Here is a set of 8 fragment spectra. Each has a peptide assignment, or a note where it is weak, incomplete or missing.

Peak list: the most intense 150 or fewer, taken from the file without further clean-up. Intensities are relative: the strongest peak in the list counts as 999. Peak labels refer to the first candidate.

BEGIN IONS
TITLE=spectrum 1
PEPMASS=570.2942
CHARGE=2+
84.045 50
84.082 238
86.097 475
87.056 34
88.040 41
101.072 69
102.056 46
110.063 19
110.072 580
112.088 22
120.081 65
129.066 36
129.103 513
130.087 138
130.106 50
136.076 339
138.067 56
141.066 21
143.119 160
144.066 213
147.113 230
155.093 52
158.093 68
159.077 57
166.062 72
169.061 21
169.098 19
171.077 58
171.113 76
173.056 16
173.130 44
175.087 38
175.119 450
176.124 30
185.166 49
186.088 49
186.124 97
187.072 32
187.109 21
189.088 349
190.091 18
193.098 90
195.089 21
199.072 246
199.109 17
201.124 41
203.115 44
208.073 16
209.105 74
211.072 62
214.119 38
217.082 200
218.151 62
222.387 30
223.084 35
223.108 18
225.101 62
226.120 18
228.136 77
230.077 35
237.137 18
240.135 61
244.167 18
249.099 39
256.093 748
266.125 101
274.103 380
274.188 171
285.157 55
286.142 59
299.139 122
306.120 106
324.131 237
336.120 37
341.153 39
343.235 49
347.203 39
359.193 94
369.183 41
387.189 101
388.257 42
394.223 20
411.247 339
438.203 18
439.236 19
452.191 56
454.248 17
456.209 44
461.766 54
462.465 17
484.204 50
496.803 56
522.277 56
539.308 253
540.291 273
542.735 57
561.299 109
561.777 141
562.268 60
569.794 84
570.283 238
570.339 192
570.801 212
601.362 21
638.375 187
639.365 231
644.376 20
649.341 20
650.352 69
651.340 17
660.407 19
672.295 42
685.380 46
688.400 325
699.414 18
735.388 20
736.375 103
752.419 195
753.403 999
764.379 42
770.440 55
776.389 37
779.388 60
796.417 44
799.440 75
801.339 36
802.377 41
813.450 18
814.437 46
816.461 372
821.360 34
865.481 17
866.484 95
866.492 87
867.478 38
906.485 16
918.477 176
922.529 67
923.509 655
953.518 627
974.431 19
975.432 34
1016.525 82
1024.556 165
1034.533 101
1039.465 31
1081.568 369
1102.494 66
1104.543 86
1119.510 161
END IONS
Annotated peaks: 175.119 -> y(1) +R, 274.188 -> y(2) +V, 411.247 -> y(3) +H, 539.308 -> y(4) +Q, 638.375 -> y(5) +V, 753.403 -> y(6) +N(deam), 866.484 -> y(7) +L, 923.509 -> y(8) +G, 1024.556 -> y(9) +T, 217.082 -> b(2) +DT, 274.103 -> b(3) +G, 387.189 -> b(4) +L, 158.093 -> y(1)-NH3, 394.223 -> y(3)-NH3, 522.277 -> y(4)-NH3, 736.375 -> y(6)-NH3, 906.485 -> y(8)-NH3, 199.072 -> b(2)-H2O, 256.093 -> b(3)-H2O, 484.204 -> b(5)-H2O, 88.040 -> a(1), 189.088 -> a(2), 359.193 -> a(4), 561.777 -> precursor-NH3²⁺, 141.066 -> int. TG-H2O, 143.119 -> int. GL-CO, 159.077 -> int. TG, 171.113 -> int. GL, 228.136 -> int. VQ, 237.137 -> int. HV, 266.125 -> int. QH, 286.142 -> int. GLN(deam), 84.045 -> imm. Q-NH3, 86.097 -> imm. L/I, 101.072 -> imm. Q, 110.072 -> imm. H, 112.088 -> imm. R-NH3, 176.124 -> y(1) M+1, 190.091 -> a(2) M+1
Match: DTGLN(deam)VQHVR
Match probability: 0.65
Other contenders: DTGLNVQ(deam)HVR, 0.35
The peaks do not settle the modification site.

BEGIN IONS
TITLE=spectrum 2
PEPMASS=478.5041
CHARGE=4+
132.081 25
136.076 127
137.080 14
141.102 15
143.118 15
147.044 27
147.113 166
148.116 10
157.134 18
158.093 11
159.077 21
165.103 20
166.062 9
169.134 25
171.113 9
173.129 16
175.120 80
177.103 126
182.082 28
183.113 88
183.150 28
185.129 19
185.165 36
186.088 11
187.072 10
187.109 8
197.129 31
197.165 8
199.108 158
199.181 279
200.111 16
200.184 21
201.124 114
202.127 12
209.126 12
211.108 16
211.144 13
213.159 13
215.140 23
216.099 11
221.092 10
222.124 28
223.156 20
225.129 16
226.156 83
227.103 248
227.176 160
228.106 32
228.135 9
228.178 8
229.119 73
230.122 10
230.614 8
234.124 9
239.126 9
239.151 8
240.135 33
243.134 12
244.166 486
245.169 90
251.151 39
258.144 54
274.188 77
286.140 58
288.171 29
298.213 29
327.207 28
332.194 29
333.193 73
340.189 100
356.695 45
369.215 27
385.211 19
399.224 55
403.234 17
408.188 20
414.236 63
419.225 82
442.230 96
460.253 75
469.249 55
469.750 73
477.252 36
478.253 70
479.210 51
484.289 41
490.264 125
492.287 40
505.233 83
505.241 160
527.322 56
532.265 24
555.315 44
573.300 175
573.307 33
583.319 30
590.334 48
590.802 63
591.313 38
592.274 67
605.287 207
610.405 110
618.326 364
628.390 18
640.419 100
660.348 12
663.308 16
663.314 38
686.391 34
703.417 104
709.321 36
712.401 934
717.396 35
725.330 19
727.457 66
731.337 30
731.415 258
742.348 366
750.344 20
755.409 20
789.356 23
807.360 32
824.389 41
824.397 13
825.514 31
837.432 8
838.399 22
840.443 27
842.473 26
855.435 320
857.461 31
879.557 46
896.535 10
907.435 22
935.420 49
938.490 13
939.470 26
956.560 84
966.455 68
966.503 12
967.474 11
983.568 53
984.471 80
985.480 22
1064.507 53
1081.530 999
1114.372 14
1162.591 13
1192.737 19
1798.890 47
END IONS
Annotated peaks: 147.113 -> y(1) +K, 332.194 -> y(3) +GQ, 419.225 -> y(4) +S, 490.264 -> y(5) +A, 605.287 -> y(6) +D, 742.348 -> y(7) +H, 855.435 -> y(8) +L, 984.471 -> y(9) +E, 1081.530 -> y(10) +P, 590.802 -> y(11)²⁺ +V, 333.193 -> b(2) +(cam)-FK, 505.241 -> b(4) +GD, 618.326 -> b(5) +I, 731.415 -> b(6) +I, 258.144 -> y(2)-NH3, 725.330 -> y(7)-NH3, 1064.507 -> y(10)-NH3, 532.265 -> y(10)-H2O²⁺, 1162.591 -> y(11)-H2O, 158.093 -> b(2)-H2O²⁺, 177.103 -> a(1), 590.334 -> a(5), 703.417 -> a(6), 216.099 -> int. ASG, 286.140 -> int. GDI, 340.189 -> int. PEL, 399.224 -> int. GDII, 414.236 -> int. KGDI, 592.274 -> int. PELHD, 663.308 -> int. PELHDA, 148.116 -> y(1) M+1, 985.480 -> y(9) M+1
Match: (cam)-FKGDIIVPELHDASGQK
Match probability: 0.45
Other contenders: FK(cam)GDIIVPELHDASGQK, 0.15; FKGD(cam)IIVPELHDASGQK, 0.10
The peaks do not settle the modification site.

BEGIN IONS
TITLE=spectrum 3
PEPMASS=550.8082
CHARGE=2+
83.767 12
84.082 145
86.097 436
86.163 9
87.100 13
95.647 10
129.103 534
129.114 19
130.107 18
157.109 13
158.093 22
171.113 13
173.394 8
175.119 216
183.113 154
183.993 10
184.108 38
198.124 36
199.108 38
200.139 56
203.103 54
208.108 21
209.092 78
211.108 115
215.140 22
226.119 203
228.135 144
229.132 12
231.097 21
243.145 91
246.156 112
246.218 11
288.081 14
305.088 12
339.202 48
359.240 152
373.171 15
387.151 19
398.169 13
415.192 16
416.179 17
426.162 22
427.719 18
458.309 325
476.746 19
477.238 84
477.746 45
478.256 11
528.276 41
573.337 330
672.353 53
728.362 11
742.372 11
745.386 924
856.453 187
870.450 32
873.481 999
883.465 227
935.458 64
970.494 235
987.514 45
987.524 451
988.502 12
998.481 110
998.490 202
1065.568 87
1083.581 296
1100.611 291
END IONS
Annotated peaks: 175.119 -> y(1) +R, 246.156 -> y(2) +A, 359.240 -> y(3) +L, 458.309 -> y(4) +V, 573.337 -> y(5) +D, 745.386 -> y(6) +D(cam), 873.481 -> y(7) +K, 987.524 -> y(8) +N, 228.135 -> b(2) +LN, 528.276 -> b(4) +KD(cam), 742.372 -> b(6) +DV, 157.109 -> y(1)-H2O, 158.093 -> y(1)-NH3, 229.132 -> y(2)-NH3, 728.362 -> y(6)-NH3, 856.453 -> y(7)-NH3, 970.494 -> y(8)-NH3, 211.108 -> b(2)-NH3, 339.202 -> b(3)-NH3, 200.139 -> a(2), 1100.611 -> precursor, 243.145 -> int. NK, 288.081 -> int. D(cam)D, 387.151 -> int. D(cam)DV, 415.192 -> int. NKD(cam), 416.179 -> int. KD(cam)D, 84.082 -> imm. K-NH3, 86.097 -> imm. L/I, 129.114 -> imm. R, 87.100 -> imm. L/I M+1
Match: LNKD(cam)DVLAR
Match probability: 0.75

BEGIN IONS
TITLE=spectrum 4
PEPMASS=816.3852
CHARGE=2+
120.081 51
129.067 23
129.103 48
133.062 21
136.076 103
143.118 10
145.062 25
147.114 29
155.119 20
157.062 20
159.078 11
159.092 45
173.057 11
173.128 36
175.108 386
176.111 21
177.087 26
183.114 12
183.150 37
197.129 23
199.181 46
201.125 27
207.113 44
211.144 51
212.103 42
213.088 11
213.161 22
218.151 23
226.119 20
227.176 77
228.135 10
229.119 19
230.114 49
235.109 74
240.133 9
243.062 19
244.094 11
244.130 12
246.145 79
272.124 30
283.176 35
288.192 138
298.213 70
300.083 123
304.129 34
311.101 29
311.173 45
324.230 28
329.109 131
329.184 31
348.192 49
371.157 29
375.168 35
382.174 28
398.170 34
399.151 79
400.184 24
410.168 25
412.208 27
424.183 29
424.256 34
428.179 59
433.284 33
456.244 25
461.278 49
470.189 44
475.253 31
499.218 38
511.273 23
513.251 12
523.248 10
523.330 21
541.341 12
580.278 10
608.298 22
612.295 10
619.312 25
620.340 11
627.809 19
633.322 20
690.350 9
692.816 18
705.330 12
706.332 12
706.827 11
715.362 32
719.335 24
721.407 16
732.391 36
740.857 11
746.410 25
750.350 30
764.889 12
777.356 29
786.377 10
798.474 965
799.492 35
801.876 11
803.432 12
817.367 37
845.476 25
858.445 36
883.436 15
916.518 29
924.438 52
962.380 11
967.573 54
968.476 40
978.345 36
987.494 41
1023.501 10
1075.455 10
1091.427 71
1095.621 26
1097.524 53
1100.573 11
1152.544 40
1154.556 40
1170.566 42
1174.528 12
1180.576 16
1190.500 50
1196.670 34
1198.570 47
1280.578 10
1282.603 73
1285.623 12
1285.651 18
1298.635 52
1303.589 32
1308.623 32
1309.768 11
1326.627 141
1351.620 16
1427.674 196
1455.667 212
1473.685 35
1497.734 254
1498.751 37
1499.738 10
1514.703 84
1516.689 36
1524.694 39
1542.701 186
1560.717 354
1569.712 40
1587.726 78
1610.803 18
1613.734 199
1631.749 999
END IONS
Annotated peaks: 177.087 -> y(2) +SA, 978.345 -> y(8), 1091.427 -> y(9) +L, 1190.500 -> y(10) +V, 1303.589 -> y(11) +L, 1560.717 -> y(14) +GTV, 129.067 -> b(2) +AG, 230.114 -> b(3) +T, 329.184 -> b(4) +V, 541.341 -> b(6) +LV, 968.476 -> b(9) +LFE(k), 1097.524 -> b(10) +E, 1198.570 -> b(11) +T, 1326.627 -> b(12) +Q, 1455.667 -> b(13) +E, 1542.701 -> b(14) +S, 159.078 -> y(2)-H2O, 212.103 -> b(3)-H2O, 311.173 -> b(4)-H2O, 424.256 -> b(5)-H2O, 523.330 -> b(6)-H2O, 1180.576 -> b(11)-H2O, 1308.623 -> b(12)-H2O, 1524.694 -> b(14)-H2O, 1298.635 -> a(12), 1427.674 -> a(13), 1514.703 -> a(14), 1631.749 -> precursor, 120.081 -> imm. F
Match: AGTVLVLFEETQESA and a potassium ion in place of a proton (+37.956 Da), position not fixed by the fragments
Match probability: 0.90

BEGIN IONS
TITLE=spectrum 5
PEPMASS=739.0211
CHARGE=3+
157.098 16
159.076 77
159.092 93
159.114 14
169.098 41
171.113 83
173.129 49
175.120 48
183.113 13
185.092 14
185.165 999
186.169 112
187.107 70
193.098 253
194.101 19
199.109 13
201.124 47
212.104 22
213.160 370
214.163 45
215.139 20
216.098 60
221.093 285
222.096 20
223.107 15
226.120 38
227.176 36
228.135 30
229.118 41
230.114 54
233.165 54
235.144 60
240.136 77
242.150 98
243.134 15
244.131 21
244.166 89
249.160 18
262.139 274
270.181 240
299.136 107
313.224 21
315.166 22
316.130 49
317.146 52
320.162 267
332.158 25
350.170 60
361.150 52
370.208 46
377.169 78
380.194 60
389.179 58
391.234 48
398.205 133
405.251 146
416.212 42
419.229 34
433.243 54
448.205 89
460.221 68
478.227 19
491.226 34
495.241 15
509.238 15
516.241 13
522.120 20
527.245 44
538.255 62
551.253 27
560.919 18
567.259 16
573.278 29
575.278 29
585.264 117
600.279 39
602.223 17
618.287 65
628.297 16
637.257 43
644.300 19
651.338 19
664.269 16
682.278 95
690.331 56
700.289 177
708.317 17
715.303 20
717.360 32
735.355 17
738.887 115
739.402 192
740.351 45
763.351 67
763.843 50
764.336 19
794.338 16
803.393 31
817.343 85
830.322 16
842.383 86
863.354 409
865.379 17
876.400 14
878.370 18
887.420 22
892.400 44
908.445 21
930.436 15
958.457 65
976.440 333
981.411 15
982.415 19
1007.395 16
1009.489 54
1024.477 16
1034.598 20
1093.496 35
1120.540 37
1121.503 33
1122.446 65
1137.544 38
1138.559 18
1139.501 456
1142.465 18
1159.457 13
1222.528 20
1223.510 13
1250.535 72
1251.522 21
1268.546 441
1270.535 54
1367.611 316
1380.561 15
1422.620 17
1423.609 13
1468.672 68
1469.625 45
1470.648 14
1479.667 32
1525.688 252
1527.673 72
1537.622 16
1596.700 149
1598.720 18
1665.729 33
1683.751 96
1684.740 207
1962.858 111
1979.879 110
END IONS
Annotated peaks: 262.139 -> y(2) +DK, 377.169 -> y(3) +D, 448.205 -> y(4) +A, 585.264 -> y(5) +H, 700.289 -> y(6) +S(fo), 863.354 -> y(7) +Y, 976.440 -> y(8) +L, 1139.501 -> y(9) +Y, 1268.546 -> y(10) +E, 1367.611 -> y(11) +V, 1468.672 -> y(12) +T, 1525.688 -> y(13) +G, 763.351 -> y(13)²⁺, 1596.700 -> y(14) +A, 1683.751 -> y(15) +S, 842.383 -> y(15)²⁺, 213.160 -> b(2) +LV, 270.181 -> b(3) +G, 433.243 -> b(4) +Y, 244.131 -> y(2)-H2O, 567.259 -> y(5)-H2O, 682.278 -> y(6)-H2O, 1121.503 -> y(9)-H2O, 1250.535 -> y(10)-H2O, 1251.522 -> y(10)-NH3, 1665.729 -> y(15)-H2O, 185.165 -> a(2), 405.251 -> a(4), 157.098 -> int. VG, 159.076 -> int. SA, 159.114 -> int. VS-CO, 169.098 -> int. VS-H2O, 173.129 -> int. TV-CO, 183.113 -> int. TV-H2O, 187.107 -> int. VS, 193.098 -> int. GY-CO, 201.124 -> int. TV, 212.104 -> int. AGT-H2O, 216.098 -> int. SAG, 221.093 -> int. GY, 229.118 -> int. VE, 230.114 -> int. AGT, 315.166 -> int. VSAG, 317.146 -> int. SAGT, 320.162 -> int. VGY, 350.170 -> int. YVS, 419.229 -> int. VGYV, 186.169 -> a(2) M+1, 194.101 -> int. GY-CO M+1, 214.163 -> b(2) M+1, 222.096 -> int. GY M+1
Match: LVGYVSAGTVEYLYS(fo)HADDK
Match probability: 0.90

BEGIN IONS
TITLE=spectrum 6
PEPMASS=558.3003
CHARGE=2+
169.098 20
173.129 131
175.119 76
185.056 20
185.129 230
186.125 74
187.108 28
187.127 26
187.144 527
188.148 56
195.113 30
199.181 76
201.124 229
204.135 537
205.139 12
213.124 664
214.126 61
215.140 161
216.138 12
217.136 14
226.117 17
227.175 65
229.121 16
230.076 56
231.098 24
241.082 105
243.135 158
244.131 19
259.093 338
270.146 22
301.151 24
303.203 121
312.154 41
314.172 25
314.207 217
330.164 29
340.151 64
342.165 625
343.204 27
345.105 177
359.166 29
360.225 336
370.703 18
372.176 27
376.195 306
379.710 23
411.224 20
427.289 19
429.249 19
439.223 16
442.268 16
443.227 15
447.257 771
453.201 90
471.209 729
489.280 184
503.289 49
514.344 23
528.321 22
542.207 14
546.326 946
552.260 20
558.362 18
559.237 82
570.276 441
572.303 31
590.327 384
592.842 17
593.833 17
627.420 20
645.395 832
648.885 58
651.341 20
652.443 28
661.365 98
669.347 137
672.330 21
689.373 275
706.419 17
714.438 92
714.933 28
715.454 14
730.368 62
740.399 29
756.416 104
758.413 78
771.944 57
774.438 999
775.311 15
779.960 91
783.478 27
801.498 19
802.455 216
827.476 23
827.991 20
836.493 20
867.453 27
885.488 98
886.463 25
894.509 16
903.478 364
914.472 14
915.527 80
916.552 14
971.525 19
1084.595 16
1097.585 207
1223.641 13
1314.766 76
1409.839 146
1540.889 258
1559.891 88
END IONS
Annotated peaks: 204.135 -> y(2) +GK, 303.203 -> y(3) +V, 360.225 -> y(4) +G, 447.257 -> y(5) +S, 546.326 -> y(6) +V, 645.395 -> y(7) +V, 774.438 -> y(8) +E, 903.478 -> y(9) +E, 213.124 -> b(2) +(fo)-AL, 342.165 -> b(3) +E, 471.209 -> b(4) +E, 570.276 -> b(5) +V, 669.347 -> b(6) +V, 186.125 -> y(2)-H2O, 187.108 -> y(2)-NH3, 429.249 -> y(5)-H2O, 195.113 -> b(2)-H2O, 453.201 -> b(4)-H2O, 651.341 -> b(6)-H2O, 185.129 -> a(2), 314.172 -> a(3), 201.124 -> int. EV-CO, 215.140 -> int. LE-CO, 226.117 -> int. VSG-H2O, 229.121 -> int. EV, 231.098 -> int. EE-CO, 241.082 -> int. EE-H2O, 243.135 -> int. LE, 244.131 -> int. VSG, 259.093 -> int. EE, 301.151 -> int. SGVG, 372.176 -> int. LEE, 187.127 -> y(2)-H2O M+1, 205.139 -> y(2) M+1, 214.126 -> b(2) M+1
Match: (fo)-ALEEVVSGVGK
Match probability: 0.90

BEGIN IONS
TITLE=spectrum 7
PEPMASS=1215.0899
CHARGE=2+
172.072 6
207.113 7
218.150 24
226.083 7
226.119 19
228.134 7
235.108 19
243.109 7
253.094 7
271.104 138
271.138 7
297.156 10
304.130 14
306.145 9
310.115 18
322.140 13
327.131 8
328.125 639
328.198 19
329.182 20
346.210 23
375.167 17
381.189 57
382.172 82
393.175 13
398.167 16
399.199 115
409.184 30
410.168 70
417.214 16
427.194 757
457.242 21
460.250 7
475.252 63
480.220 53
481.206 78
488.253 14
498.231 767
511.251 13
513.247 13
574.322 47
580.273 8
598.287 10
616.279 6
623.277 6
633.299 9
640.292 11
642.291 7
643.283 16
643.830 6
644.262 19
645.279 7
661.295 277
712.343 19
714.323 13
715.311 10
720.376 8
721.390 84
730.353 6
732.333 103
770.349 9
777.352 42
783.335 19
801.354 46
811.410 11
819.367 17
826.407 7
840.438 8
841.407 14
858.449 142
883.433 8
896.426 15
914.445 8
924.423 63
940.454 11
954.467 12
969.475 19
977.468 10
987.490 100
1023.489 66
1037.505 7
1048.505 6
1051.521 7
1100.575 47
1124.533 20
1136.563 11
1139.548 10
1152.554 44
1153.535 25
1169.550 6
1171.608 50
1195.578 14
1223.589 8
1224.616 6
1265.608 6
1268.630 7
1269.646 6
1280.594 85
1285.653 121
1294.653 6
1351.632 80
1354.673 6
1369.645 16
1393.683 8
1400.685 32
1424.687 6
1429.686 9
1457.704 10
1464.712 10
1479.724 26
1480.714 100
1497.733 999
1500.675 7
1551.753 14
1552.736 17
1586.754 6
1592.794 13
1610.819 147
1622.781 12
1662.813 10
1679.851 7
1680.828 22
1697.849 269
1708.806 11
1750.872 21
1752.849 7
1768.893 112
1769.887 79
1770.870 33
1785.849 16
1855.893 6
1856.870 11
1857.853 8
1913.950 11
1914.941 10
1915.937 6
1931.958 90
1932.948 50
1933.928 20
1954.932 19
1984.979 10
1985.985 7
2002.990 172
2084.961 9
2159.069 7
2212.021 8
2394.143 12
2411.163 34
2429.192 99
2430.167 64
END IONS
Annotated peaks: 218.150 -> y(2) +AK, 346.210 -> y(3) +Q, 475.252 -> y(4) +E, 574.322 -> y(5) +V, 721.390 -> y(6) +F, 858.449 -> y(7) +H, 987.490 -> y(8) +E, 1100.575 -> y(9) +I, 1171.608 -> y(10) +A, 1285.653 -> y(11) +N, 1400.685 -> y(12) +D, 1497.733 -> y(13) +P, 1610.819 -> y(14) +L, 1697.849 -> y(15) +S, 1768.893 -> y(16) +A, 1931.958 -> y(17) +Y, 2002.990 -> y(18) +A, 2159.069 -> y(20) +GV, 271.104 -> b(3) +(fo)-GAN, 328.125 -> b(4) +G, 427.194 -> b(5) +V, 498.231 -> b(6) +A, 661.295 -> b(7) +Y, 732.333 -> b(8) +A, 819.367 -> b(9) +S, 1708.806 -> b(17), 1954.932 -> b(19) +FV, 2212.021 -> b(21) +EQ, 328.198 -> y(3)-H2O, 329.182 -> y(3)-NH3, 457.242 -> y(4)-H2O, 840.438 -> y(7)-H2O, 969.475 -> y(8)-H2O, 1268.630 -> y(11)-NH3, 1479.724 -> y(13)-H2O, 1480.714 -> y(13)-NH3, 1679.851 -> y(15)-H2O, 1680.828 -> y(15)-NH3, 1750.872 -> y(16)-H2O, 1913.950 -> y(17)-H2O, 1984.979 -> y(18)-H2O, 253.094 -> b(3)-H2O, 310.115 -> b(4)-H2O, 409.184 -> b(5)-H2O, 410.168 -> b(5)-NH3, 480.220 -> b(6)-H2O, 481.206 -> b(6)-NH3, 643.283 -> b(7)-H2O, 644.262 -> b(7)-NH3, 714.323 -> b(8)-H2O, 715.311 -> b(8)-NH3, 801.354 -> b(9)-H2O, 914.445 -> b(10)-H2O, 1424.687 -> b(15)-H2O, 243.109 -> a(3), 399.199 -> a(5), 633.299 -> a(7), 2429.192 -> precursor, 172.072 -> int. NG, 207.113 -> int. AY-CO, 228.134 -> int. GVA, 235.108 -> int. AY, 304.130 -> int. YAS-H2O, 306.145 -> int. AYA, 322.140 -> int. YAS, 327.131 -> int. PDN, 393.175 -> int. AYAS, 398.167 -> int. PDNA, 511.251 -> int. PDNAI, 513.247 -> int. EHFV, 640.292 -> int. PDNAIE, 1769.887 -> y(16) M+1, 1914.941 -> y(17)-H2O M+1, 1915.937 -> y(17)-H2O M+2, 1932.948 -> y(17) M+1, 1985.985 -> y(18)-H2O M+1
Match: (fo)-GANGVAYASLPDNAIEHFVEQAK
Match probability: 0.90

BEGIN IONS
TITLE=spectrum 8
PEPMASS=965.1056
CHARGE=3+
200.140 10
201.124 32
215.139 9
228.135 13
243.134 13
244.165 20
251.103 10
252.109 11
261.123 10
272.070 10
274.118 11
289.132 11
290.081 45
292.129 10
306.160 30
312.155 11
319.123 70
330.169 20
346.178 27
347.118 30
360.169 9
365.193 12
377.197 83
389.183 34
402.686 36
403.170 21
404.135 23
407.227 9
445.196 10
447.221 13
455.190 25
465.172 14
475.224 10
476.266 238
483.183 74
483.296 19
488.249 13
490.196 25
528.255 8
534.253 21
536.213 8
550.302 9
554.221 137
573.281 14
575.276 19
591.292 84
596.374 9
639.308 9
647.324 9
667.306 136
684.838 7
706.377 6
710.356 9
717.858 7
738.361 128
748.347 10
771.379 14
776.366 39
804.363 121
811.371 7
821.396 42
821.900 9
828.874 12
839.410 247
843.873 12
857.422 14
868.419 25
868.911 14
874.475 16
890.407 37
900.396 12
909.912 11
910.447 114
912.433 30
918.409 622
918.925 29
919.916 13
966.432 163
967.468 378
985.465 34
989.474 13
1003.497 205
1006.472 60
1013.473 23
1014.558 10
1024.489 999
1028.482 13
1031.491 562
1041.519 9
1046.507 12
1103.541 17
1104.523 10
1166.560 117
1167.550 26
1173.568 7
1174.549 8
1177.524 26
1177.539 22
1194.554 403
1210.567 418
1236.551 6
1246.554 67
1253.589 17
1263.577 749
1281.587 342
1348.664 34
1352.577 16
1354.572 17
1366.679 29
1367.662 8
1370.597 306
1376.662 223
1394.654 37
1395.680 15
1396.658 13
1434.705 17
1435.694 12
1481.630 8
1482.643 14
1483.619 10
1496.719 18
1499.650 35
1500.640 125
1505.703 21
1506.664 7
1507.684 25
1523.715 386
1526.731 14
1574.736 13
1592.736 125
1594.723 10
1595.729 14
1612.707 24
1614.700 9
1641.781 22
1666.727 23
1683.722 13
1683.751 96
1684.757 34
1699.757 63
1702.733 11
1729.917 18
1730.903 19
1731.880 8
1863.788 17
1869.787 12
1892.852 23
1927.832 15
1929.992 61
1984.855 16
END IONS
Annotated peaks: 306.160 -> y(2) +MR, 377.197 -> y(3) +A, 476.266 -> y(4) +V, 591.292 -> y(5) +D, 738.361 -> y(6) +F, 839.410 -> y(7) +T, 910.447 -> y(8) +A, 967.468 -> y(9) +G, 1024.489 -> y(10) +G, 1210.567 -> y(11) +W, 1370.597 -> y(12) +C(cam), 1499.650 -> y(13) +E, 1699.757 -> y(15) +SL, 483.183 -> b(4), 554.221 -> b(5) +A, 667.306 -> b(6) +L, 804.363 -> b(7) +H, 402.686 -> b(7)²⁺, 918.409 -> b(8) +N, 1031.491 -> b(9) +L, 1194.554 -> b(10) +Y, 1281.587 -> b(11) +S, 1523.715 -> b(13) +LE, 1683.751 -> b(14) +C(cam), 289.132 -> y(2)-NH3, 360.169 -> y(3)-NH3, 573.281 -> y(5)-H2O, 821.396 -> y(7)-H2O, 1006.472 -> y(10)-H2O, 1352.577 -> y(12)-H2O, 1481.630 -> y(13)-H2O, 1594.723 -> y(14)-H2O, 465.172 -> b(4)-H2O, 536.213 -> b(5)-H2O, 900.396 -> b(8)-H2O, 1013.473 -> b(9)-H2O, 1177.524 -> b(10)-NH3, 1263.577 -> b(11)-H2O, 1376.662 -> b(12)-H2O, 1505.703 -> b(13)-H2O, 1666.727 -> b(14)-NH3, 455.190 -> a(4), 639.308 -> a(6), 776.366 -> a(7), 890.407 -> a(8), 1003.497 -> a(9), 1166.560 -> a(10), 1253.589 -> a(11), 200.140 -> int. NL-CO, 201.124 -> int. SL, 215.139 -> int. LE-CO, 228.135 -> int. NL, 243.134 -> int. LE, 251.103 -> int. YS, 252.109 -> int. HN, 272.070 -> int. EC(cam)-H2O, 290.081 -> int. EC(cam), 319.123 -> int. C(cam)W-CO, 347.118 -> int. C(cam)W, 365.193 -> int. LHN, 490.196 -> int. SLEC(cam), 528.255 -> int. HNLY, 1482.643 -> y(13)-H2O M+1, 1595.729 -> y(14)-H2O M+1, 1684.757 -> b(14) M+1
Match: (fo)-ETSHALHNLYSLEC(cam)WGGATFDVAMR
Match probability: 0.85

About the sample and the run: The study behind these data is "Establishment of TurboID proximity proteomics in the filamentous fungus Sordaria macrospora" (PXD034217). The origin of the sample is Sordaria macrospora. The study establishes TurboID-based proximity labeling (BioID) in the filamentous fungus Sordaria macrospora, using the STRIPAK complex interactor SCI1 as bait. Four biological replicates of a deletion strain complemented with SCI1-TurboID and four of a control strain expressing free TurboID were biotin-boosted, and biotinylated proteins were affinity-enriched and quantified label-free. Proteins were subjected to digestion with trypsin. Acquisition instrument: Q Exactive HF. Processing: isotope clusters collapsed and converted to charge 1; other peaks left as measured.